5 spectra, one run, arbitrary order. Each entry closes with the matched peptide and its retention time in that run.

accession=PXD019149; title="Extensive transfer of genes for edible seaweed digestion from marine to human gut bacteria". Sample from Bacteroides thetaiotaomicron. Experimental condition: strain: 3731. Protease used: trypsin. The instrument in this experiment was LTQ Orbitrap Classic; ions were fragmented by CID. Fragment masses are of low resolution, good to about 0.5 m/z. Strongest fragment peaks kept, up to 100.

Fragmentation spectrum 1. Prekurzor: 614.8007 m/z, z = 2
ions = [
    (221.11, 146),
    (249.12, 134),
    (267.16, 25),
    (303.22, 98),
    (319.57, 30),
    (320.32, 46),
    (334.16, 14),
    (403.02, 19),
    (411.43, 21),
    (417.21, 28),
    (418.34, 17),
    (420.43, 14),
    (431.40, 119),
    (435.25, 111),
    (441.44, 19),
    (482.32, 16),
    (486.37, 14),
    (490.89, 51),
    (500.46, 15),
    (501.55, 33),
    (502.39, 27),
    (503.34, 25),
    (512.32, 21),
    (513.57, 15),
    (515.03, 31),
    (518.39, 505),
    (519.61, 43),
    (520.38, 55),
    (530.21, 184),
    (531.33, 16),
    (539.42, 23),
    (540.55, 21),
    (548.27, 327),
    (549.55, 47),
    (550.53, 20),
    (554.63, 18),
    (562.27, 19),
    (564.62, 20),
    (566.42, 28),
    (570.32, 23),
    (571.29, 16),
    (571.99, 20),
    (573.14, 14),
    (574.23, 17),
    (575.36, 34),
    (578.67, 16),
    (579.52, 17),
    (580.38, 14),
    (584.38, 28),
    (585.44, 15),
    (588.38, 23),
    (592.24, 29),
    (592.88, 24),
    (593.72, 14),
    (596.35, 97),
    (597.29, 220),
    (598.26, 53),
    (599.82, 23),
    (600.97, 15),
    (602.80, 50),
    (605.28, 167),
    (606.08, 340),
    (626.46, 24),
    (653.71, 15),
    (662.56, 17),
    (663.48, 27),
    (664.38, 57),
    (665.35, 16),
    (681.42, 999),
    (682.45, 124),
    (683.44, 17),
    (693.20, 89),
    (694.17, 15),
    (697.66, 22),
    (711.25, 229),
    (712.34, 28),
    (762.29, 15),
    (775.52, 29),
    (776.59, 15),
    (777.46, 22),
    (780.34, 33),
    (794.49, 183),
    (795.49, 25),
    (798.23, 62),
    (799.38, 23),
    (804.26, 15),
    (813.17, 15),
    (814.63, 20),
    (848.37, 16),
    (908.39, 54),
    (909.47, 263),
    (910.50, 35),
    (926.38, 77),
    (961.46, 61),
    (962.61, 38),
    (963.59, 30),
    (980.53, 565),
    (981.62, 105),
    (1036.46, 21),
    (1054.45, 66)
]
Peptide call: TFADIYSQQR
Assignment confidence: 99%
Fragment assignments:
mz,ion
681.42,y5
980.53,y8
518.39,y4
606.08,prec-H2O^2
548.27,b5
909.47,y7
711.25,b6
530.21,b5-H2O
794.49,y6
221.11,a2
249.12,b2
682.45,y5 isotope
431.40,y3
435.25,b4
981.62,y8 isotope
303.22,y2
693.20,b6-H2O
926.38,b8
1054.45,b9
664.38,y5-NH3
908.39,b8-H2O
320.32,b3
910.50,y7 isotope
780.34,b7-H2O
417.21,b4-H2O
712.34,b6 isotope
795.49,y6 isotope
777.46,y6-NH3
1036.46,b9-H2O
531.33,b5-H2O isotope
665.35,y5-NH3 isotope
694.17,b6-H2O isotope
Retention time: 45.7 min

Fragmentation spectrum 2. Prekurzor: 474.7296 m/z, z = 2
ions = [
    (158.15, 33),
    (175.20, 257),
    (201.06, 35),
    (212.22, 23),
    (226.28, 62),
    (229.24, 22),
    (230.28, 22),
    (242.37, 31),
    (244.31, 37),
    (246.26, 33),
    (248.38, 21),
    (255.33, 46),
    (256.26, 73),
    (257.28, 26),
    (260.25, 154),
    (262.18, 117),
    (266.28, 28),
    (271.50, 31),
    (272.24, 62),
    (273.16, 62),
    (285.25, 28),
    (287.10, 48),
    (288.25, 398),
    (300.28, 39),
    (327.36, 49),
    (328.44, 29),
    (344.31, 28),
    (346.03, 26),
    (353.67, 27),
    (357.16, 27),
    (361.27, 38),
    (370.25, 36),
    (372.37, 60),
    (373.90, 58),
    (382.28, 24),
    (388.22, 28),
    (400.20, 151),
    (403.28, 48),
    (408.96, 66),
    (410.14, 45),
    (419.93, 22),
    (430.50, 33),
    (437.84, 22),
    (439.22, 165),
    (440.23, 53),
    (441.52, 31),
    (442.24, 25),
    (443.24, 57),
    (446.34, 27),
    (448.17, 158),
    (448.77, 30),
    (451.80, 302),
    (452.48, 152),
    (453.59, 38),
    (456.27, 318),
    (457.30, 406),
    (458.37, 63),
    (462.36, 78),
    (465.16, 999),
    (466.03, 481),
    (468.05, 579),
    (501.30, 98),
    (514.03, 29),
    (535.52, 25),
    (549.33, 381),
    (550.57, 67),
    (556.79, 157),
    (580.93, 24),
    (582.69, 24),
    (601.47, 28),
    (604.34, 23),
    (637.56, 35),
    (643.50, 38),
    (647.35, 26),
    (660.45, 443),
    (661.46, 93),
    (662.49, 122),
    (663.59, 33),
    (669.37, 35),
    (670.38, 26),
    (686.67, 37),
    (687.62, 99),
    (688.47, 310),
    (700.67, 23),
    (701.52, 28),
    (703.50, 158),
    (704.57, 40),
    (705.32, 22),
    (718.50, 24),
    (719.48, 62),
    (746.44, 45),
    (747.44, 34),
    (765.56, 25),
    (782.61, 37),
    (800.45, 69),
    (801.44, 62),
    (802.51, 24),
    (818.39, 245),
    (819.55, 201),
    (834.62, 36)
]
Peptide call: GGGDITWSR
Assignment confidence: 98%
Fragment assignments:
mz,ion
549.33,y4
175.20,y1
448.17,y3
400.20,b5
662.49,y5
262.18,y2
501.30,b6
287.10,b4
669.37,b7-H2O
663.59,y5 isotope
158.15,y1-NH3
382.28,b5-H2O
Retention time: 33.3 min

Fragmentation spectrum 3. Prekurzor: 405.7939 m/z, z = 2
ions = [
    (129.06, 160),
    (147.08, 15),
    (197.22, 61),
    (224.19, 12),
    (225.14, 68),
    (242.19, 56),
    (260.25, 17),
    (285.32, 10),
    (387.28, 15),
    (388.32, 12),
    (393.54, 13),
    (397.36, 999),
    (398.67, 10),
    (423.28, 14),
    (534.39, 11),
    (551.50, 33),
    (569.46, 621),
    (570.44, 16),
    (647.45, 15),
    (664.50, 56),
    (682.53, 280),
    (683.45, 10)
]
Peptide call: KLPLVLK
Assignment confidence: 98%
Fragment assignments:
mz,ion
569.46,y5
682.53,y6
129.06,y1-H2O
225.14,b2-NH3
664.50,b6
551.50,b5
260.25,y2
570.44,y5 isotope
683.45,y6 isotope
Retention time: 43.3 min

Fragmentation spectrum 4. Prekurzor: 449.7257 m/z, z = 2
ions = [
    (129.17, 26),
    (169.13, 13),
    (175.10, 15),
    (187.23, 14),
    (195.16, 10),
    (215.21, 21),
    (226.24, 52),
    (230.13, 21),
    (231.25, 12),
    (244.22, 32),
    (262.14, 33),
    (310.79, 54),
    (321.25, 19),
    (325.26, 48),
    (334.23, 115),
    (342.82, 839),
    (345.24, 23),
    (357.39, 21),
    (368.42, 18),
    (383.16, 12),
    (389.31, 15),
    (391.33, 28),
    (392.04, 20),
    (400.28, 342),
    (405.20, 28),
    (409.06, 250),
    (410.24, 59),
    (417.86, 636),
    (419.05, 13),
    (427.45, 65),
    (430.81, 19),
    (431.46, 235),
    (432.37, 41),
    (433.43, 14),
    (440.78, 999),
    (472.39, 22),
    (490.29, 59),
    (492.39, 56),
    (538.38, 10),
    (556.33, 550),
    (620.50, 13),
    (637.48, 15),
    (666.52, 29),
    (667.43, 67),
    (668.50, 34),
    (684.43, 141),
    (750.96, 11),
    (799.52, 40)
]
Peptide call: VDKFM(ox)SR
Assignment confidence: 99%
Fragment assignments:
mz,ion
440.78,prec-H2O^2
342.82,y5^2
556.33,y4
400.28,y6^2
409.06,y3
684.43,y5
667.43,y5-NH3
490.29,b4
410.24,y3 isotope
325.26,b3-H2O
799.52,y6
668.50,y5-NH3 isotope
262.14,y2
244.22,y2-H2O
472.39,b4-H2O
215.21,b2
Retention time: 9.6 min

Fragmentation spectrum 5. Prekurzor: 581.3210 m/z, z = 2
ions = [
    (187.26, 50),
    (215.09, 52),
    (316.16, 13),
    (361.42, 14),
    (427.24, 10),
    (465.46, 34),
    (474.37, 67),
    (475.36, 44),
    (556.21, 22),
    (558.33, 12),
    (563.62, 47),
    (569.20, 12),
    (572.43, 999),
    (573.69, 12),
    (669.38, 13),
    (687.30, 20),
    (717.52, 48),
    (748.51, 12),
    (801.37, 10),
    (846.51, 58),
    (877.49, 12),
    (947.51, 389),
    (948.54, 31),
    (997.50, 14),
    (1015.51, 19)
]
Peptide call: TLTEEINTLK
Assignment confidence: 99%
Fragment assignments:
mz,ion
572.43,prec-H2O^2
947.51,y8
474.37,y8^2
846.51,y7
215.09,b2
187.26,a2
717.52,y6
465.46,y8-H2O^2
948.54,y8 isotope
556.21,b5-H2O
687.30,b6
1015.51,b9
997.50,b9-H2O
669.38,b6-H2O
316.16,b3
427.24,b4-H2O
801.37,b7
Retention time: 48.2 min